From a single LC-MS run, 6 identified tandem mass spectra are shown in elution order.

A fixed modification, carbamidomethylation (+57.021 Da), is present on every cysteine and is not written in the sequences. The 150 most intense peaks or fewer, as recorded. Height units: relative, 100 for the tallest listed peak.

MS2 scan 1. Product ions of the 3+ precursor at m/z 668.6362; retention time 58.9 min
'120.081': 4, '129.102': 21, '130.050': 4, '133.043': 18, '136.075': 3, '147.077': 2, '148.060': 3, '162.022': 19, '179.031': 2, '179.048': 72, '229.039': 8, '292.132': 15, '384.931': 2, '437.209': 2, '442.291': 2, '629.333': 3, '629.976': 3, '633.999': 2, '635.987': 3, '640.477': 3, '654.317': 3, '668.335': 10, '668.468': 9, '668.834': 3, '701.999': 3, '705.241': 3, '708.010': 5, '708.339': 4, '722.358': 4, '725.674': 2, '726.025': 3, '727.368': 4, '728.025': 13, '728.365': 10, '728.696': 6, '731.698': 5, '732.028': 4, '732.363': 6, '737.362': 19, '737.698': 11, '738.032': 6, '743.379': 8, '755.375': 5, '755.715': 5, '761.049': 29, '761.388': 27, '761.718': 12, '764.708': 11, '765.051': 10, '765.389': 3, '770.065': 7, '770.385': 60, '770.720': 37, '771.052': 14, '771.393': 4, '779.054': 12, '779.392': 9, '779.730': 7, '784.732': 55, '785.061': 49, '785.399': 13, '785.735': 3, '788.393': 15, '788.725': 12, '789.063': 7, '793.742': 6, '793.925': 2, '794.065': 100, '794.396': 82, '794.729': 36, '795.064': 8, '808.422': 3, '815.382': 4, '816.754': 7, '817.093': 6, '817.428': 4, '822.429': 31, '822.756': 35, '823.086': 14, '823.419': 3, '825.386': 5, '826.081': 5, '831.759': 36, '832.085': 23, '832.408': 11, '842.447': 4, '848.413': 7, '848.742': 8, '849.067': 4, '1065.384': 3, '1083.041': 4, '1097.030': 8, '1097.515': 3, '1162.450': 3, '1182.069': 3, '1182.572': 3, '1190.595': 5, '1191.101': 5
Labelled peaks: y1 at 148.060 | y6 at 705.241 | y9 at 1065.384 | y10 at 1162.450 | b5 at 629.333 | b6 at 743.379 | b7 at 842.447 | y1-H2O at 130.050 | b2-H2O^2 at 120.081 | immonium C(cam) at 133.043
Assignment: KQCVINVPSLCGM[Oxidation]DHTE (highly likely)
Precursor error: -2.1 ppm
Backbone bonds with an ion: 6 of 16

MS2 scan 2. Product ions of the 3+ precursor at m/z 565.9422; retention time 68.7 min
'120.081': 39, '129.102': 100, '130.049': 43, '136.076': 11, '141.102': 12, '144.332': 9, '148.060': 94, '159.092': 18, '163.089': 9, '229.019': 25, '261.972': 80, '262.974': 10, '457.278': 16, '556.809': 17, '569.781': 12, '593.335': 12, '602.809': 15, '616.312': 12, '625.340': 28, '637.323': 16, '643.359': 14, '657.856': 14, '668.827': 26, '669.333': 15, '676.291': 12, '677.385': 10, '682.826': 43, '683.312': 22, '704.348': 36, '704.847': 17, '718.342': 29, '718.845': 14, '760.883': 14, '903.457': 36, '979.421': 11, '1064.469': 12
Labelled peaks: y1 at 148.060 | b5 at 457.278 | b6 at 643.359 | b10^2 at 602.809 | b11^2 at 682.826 | b12^2 at 718.342 | y1-H2O at 130.049 | b6-H2O at 625.340 | immonium F at 120.081 | immonium W at 159.092 | b12^2 M+1 at 718.845
Assignment: KSAVAWEERFCALE (highly likely)
Precursor error: -2.3 ppm
Backbone bonds with an ion: 6 of 13

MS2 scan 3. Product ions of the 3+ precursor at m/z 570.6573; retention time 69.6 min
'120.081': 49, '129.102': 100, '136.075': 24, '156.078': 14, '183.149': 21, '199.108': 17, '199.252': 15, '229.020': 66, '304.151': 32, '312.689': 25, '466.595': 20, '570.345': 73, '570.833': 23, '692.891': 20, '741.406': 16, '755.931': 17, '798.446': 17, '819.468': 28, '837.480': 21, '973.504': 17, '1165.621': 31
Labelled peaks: y9 at 973.504 | b6^2 at 312.689 | b13^2 at 692.891 | b14^2 at 741.406 | y11-H2O at 1165.621 | immonium Y at 136.075
Assignment: KTSLPPISPGRYSPIP (highly likely)
Precursor error: -0.7 ppm
Backbone bonds with an ion: 4 of 15

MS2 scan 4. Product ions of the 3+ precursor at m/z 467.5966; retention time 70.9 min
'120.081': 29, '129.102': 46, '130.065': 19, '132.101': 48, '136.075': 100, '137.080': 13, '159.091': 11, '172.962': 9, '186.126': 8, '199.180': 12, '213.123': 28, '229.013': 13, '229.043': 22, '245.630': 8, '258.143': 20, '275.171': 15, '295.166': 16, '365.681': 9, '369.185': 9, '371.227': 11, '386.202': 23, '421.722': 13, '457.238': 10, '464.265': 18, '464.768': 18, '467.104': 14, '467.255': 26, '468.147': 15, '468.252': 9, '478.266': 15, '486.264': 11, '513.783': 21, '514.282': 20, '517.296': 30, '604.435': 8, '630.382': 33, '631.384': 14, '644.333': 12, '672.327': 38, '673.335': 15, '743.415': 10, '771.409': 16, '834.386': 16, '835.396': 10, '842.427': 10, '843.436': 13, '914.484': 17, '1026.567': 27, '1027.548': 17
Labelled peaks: y2 at 275.171 | y4 at 517.296 | y5 at 630.382 | b2 at 258.143 | b3 at 371.227 | b4 at 486.264 | b5 at 672.327 | b6 at 771.409 | b6^2 at 386.202 | y1-H2O at 129.102 | a5 at 644.333 | immonium W at 159.091 | y5 M+1 at 631.384 | b5 M+1 at 673.335
Assignment: KEIDWVLLEQK (almost certain)
Precursor error: -2.2 ppm
Backbone bonds with an ion: 7 of 10

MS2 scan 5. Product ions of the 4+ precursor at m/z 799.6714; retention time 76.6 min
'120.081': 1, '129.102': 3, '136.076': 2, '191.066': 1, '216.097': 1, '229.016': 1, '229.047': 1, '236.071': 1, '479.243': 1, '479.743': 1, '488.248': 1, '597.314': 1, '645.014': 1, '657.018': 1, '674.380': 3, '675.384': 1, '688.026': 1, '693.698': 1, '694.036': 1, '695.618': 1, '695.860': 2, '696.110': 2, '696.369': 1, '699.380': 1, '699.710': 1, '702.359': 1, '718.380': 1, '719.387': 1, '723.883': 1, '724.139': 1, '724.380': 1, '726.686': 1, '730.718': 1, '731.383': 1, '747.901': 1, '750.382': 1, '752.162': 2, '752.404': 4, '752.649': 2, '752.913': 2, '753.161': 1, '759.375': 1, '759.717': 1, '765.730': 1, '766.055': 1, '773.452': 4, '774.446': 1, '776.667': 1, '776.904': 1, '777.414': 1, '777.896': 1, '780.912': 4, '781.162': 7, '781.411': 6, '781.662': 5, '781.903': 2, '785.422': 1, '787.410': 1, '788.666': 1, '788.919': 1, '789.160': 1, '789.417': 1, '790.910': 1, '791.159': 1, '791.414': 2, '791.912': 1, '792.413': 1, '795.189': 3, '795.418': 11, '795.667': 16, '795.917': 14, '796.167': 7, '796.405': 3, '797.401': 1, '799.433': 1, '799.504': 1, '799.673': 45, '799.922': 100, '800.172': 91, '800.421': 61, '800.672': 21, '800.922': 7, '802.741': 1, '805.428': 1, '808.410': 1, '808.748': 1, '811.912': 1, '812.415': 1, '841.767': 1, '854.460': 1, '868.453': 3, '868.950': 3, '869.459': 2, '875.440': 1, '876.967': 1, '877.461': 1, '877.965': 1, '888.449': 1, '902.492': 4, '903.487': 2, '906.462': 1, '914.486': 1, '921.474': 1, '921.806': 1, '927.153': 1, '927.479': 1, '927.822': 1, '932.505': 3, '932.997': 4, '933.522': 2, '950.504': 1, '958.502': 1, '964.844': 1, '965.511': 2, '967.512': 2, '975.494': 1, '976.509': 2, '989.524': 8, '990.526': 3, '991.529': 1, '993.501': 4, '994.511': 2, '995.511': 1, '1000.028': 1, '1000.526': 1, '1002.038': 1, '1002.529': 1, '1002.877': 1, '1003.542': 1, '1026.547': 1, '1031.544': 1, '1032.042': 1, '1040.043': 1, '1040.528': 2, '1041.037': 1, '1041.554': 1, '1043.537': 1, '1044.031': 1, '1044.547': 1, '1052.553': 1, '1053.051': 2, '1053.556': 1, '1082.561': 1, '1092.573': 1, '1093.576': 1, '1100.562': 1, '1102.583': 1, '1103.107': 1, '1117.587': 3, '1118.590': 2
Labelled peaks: y2 at 191.066 | y6 at 674.380 | y7 at 773.452 | y8 at 902.492 | y9 at 989.524 | y10 at 1117.587 | y18^2 at 1002.038 | y19^2 at 1052.553 | b6 at 718.380 | b7 at 805.428 | b8 at 906.462 | b9 at 993.501 | b10 at 1092.573 | b11^2 at 597.314 | b15^2 at 811.912 | b16^2 at 868.453 | b17^2 at 932.505 | b19^2 at 1040.043 | b19^3 at 693.698 | b22^3 at 808.410 | b25^3 at 927.153 | b26^3 at 964.844 | y10-NH3 at 1100.562 | y16-NH3^2 at 921.474 | y19-H2O^2 at 1043.537 | b7-H2O at 787.410 | b8-H2O at 888.449 | b9-H2O at 975.494 | b9-H2O^2 at 488.248 | b18-NH3^2 at 967.512 | b19-NH3^2 at 1031.544 | a9 at 965.511 | precursor-NH3^4 at 795.418 | precursor^4 at 799.673 | immonium Y at 136.076 | y6 M+1 at 675.384 | b19^3 M+1 at 694.036 | b6 M+1 at 719.387 | precursor-NH3^4 M+1 at 795.667 | precursor-NH3^4 M+2 at 795.917 | precursor-NH3^4 M+3 at 796.167 | precursor^4 M+1 at 799.922 | precursor^4 M+2 at 800.172 | precursor^4 M+3 at 800.421 | b22^3 M+1 at 808.748 | b15^2 M+1 at 812.415 | b16^2 M+1 at 868.950 | y8 M+1 at 903.487 | y9 M+1 at 990.526 | y9 M+2 at 991.529 | b9 M+1 at 994.511 | b9 M+2 at 995.511 | b19-NH3^2 M+1 at 1032.042 | y19-H2O^2 M+1 at 1044.031 | y19^2 M+1 at 1053.051 | y19^2 M+2 at 1053.556 | b10 M+1 at 1093.576 | y10 M+1 at 1118.590
Assignment: [Acetyl]-SGLRVYSTSVTGSREIKSQQSEVTRILDG (almost certain)
Precursor error: +1.1 ppm
Backbone bonds with an ion: 17 of 28

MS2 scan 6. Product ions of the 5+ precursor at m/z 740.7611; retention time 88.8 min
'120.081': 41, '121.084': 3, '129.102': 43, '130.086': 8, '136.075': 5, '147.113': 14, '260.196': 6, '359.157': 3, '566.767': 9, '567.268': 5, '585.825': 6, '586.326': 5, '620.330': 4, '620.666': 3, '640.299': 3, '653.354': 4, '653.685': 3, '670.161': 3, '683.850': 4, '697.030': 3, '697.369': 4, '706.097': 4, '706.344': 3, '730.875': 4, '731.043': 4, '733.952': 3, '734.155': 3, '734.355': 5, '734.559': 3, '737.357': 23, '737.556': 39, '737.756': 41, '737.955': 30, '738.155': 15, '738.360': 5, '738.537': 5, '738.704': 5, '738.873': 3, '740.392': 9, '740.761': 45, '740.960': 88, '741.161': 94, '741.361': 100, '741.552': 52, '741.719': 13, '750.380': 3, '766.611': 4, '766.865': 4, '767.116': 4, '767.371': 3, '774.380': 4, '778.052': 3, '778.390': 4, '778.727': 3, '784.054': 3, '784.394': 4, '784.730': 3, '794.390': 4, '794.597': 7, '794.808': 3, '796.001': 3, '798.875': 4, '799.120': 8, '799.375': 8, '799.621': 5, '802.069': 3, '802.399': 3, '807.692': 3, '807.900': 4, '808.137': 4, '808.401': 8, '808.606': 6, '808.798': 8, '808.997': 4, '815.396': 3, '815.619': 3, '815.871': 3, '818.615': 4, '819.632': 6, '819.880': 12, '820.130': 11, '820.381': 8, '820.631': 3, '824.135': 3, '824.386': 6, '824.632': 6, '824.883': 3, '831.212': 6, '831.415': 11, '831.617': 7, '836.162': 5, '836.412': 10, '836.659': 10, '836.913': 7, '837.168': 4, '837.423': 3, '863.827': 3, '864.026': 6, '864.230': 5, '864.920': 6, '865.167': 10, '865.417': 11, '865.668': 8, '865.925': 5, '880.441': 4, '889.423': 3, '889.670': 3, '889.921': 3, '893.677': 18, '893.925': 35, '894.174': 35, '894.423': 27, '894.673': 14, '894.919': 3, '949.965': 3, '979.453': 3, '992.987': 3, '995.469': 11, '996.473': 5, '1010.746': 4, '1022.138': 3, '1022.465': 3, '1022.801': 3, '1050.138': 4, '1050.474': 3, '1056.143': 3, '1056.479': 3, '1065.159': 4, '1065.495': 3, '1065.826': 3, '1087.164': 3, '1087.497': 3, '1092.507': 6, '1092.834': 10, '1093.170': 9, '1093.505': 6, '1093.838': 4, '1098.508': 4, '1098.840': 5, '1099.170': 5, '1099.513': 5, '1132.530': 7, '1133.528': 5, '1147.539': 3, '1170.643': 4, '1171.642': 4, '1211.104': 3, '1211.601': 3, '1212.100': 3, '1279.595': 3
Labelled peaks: y1 at 147.113 | y2 at 260.196 | y7 at 880.441 | y8 at 995.469 | y9 at 1132.530 | y9^2 at 566.767 | y10 at 1279.595 | y10^2 at 640.299 | b3 at 359.157 | b16^3 at 620.330 | b17^3 at 653.354 | b18^3 at 697.030 | b19^3 at 750.380 | b20^3 at 784.054 | b21^2 at 1211.104 | b28^3 at 1098.508 | b29^3 at 1147.539 | y1-H2O at 129.102 | y1-NH3 at 130.086 | precursor-NH3^5 at 737.357 | precursor^5 at 740.761 | immonium F at 120.081 | immonium F M+1 at 121.084 | y9^2 M+1 at 567.268 | b16^3 M+1 at 620.666 | b17^3 M+1 at 653.685 | b18^3 M+1 at 697.369 | precursor-NH3^5 M+1 at 737.556 | precursor-NH3^5 M+2 at 737.756 | precursor-NH3^5 M+3 at 737.955 | precursor^5 M+1 at 740.960 | precursor^5 M+2 at 741.161 | precursor^5 M+3 at 741.361 | b20^3 M+1 at 784.394 | b20^3 M+2 at 784.730 | y8 M+1 at 996.473 | b28^3 M+1 at 1098.840 | b28^3 M+2 at 1099.170 | b28^3 M+3 at 1099.513 | y9 M+1 at 1133.528 | b21^2 M+1 at 1211.601 | b21^2 M+2 at 1212.100
Assignment: KDDNPNLPRLVRPEVDVMCTAFHDNEETFLK (highly likely)
Precursor error: -3.5 ppm
Backbone bonds with an ion: 13 of 30

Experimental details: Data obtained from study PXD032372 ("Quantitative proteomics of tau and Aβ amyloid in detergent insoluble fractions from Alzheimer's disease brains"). Sample organism: Homo sapiens. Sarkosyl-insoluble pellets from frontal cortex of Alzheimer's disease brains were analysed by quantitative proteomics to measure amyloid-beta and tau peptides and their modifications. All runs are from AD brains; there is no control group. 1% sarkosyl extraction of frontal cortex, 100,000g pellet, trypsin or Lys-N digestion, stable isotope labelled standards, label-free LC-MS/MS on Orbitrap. Conditions of this sample: material: frontal cortex; clinical group: Alzheimer's disease. Peptides were generated by digestion with Lys-N. Tandem mass spectra were obtained on Orbitrap Eclipse by means of HCD fragmentation.